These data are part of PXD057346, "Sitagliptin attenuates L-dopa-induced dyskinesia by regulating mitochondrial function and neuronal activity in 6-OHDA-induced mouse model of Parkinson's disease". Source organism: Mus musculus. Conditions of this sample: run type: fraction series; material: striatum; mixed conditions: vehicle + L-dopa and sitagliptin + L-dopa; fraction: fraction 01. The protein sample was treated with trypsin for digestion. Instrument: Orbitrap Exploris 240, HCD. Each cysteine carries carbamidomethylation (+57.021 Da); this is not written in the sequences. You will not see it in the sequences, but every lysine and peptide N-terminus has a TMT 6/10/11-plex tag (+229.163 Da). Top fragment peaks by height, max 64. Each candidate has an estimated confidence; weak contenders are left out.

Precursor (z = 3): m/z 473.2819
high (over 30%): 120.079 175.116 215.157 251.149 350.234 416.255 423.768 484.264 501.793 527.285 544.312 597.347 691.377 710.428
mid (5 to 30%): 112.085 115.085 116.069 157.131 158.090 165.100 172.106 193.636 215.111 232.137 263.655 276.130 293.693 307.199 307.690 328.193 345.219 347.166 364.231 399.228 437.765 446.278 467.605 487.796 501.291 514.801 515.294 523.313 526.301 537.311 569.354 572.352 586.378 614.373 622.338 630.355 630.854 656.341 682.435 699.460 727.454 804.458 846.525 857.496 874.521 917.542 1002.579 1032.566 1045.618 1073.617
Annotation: {"y1": 175.116, "y2": 232.137, "y3": 345.219, "y4": 416.255, "y5": 544.312, "y6": 691.377, "y7": 804.458, "y8": 917.542, "y9": 1032.566, "b1++": 193.636, "b2": 501.291, "b2++": 251.149, "b3": 614.373, "b3++": 307.690, "b4": 727.454, "b4++": 364.231, "b5": 874.521, "b5++": 437.765, "b6": 1002.579, "b6++": 501.793, "b7": 1073.617, "b7++": 537.311, "y1-NH3": 158.090, "y2-NH3": 215.111, "y3-NH3": 328.193, "y4-NH3": 399.228, "y5-NH3": 527.285, "b2-NH3": 484.264, "b3-NH3": 597.347, "b4-NH3": 710.428, "b5-NH3": 857.496, "a3": 586.378, "a4": 699.460, "a5": 846.525, "a7": 1045.618, "parent-NH3+++": 467.605, "int FQ": 276.130, "int FQA": 347.166, "imm. R-NH3": 112.085, "imm. F": 120.079}
Hits: {"RDLLFQALGR": "confident"}
Chemical formula: C61[13C]4H109N18[15N]O16; Calculated mass: 1416.8404 Da; Precursor error: -11.7 ppm; Order not shown by the fragments: none